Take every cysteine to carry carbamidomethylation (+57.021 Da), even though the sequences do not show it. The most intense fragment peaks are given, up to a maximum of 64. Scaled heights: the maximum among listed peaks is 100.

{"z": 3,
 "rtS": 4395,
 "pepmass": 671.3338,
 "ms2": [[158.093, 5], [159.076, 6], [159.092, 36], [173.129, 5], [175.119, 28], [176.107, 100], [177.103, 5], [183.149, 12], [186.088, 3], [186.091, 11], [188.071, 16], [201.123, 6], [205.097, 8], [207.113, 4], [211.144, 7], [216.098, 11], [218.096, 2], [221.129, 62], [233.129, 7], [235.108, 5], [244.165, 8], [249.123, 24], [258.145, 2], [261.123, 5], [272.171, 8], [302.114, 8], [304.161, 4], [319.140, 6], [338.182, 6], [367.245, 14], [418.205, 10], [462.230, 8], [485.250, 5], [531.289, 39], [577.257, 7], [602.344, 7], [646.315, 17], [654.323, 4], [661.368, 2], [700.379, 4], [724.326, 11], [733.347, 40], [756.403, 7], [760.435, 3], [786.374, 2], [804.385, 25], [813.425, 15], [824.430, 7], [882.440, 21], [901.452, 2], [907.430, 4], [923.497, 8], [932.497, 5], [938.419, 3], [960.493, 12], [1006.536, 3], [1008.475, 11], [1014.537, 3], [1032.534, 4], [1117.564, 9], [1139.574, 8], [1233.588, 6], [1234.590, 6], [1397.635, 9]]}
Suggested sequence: FTPLRPYEGFASDLNER (0.99)
PTMs: none | Molecular formula: C91H134N24O28 | Precursor mass error: -0.2 ppm | Share of listed intensity explained: 42% | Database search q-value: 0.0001 | Measured neutral mass: 2010.980 Da
Assigned peaks: 158.093 -> y1-NH3, 175.119 -> y1, 221.129 -> a2, 249.123 -> b2, 304.161 -> y2, 367.245 -> int. PLR, 418.205 -> y3, 531.289 -> y4, 646.315 -> y5, 733.347 -> y6, 756.403 -> int. PLRPYE, 786.374 -> y7-H2O, 804.385 -> y7, 882.440 -> y15++, 1008.475 -> y9, 1397.635 -> y12
Further peaks fit a co-eluting peptide: TVHFPSGDTMDVFDASER, 3+, precursor 670.97. Ions: 201.123 -> b2, 338.182 -> b3, 462.230 -> y4, 485.250 -> b4, 577.257 -> y5, 724.326 -> y6, 938.419 -> y8

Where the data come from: The protein sample was treated with trypsin for digestion. Data acquired on Q Exactive.